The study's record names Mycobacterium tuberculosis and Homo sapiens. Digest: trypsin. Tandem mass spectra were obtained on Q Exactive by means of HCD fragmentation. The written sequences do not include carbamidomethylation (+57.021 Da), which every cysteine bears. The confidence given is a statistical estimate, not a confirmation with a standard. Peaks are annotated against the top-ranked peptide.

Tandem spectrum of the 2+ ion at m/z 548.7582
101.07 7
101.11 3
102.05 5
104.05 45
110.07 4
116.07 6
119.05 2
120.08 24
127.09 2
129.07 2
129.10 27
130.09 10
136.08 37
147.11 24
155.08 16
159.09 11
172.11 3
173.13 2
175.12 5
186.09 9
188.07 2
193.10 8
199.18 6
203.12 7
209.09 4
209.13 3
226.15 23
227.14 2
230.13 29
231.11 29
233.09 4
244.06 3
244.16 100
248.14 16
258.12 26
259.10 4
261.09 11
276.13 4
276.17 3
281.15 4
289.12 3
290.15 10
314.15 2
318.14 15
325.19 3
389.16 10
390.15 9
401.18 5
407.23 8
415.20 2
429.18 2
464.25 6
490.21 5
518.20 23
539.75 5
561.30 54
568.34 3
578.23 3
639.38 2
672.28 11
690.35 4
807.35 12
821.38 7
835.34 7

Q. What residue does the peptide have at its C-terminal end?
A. Lysine (K).

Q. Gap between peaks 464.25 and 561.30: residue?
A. That is a gap of 97.05, so it matches proline (P) (residue mass 97.05).

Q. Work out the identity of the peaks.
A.
  147.11 y_1+
  244.16 y_2+
  407.23 y_3+
  464.25 y_4+
  561.30 y_5+
  281.15 y_5++
  690.35 y_6+
  821.38 y_7+
  276.13 b_2+
  129.10 y_1-H2O+
  130.09 y_1-NH3+
  226.15 y_2-H2O+
  227.14 y_2-NH3+
  258.12 b_2-H2O+
  259.10 b_2-NH3+
  389.16 b_3-H2O+
  390.15 b_3-NH3+
  518.20 b_4-H2O+
  672.28 b_6-H2O+
  835.34 b_7-H2O+
  101.07 a_1+
  248.14 a_2+
  539.75 p-H2O++
  127.09 int PG-CO
  155.08 int PG
  233.09 int ME-CO
  261.09 int ME
  318.14 int PGY
  101.11 immonium K
  102.05 immonium E
  104.05 immonium M
  120.08 immonium F
  136.08 immonium Y

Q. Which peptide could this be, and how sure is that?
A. QFMEPGYPK - high

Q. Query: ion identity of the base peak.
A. m/z 244.16 corresponds to y_2+, i.e. the last 2 residues (PK), charge 1+.

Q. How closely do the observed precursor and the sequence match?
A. The mass error is -3.7 ppm, as the calculated m/z is 548.7602.

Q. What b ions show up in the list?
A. b2.

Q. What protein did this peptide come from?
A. Neutrophil collagenase (MMP8, P22894, Homo sapiens), residues 403 to 411.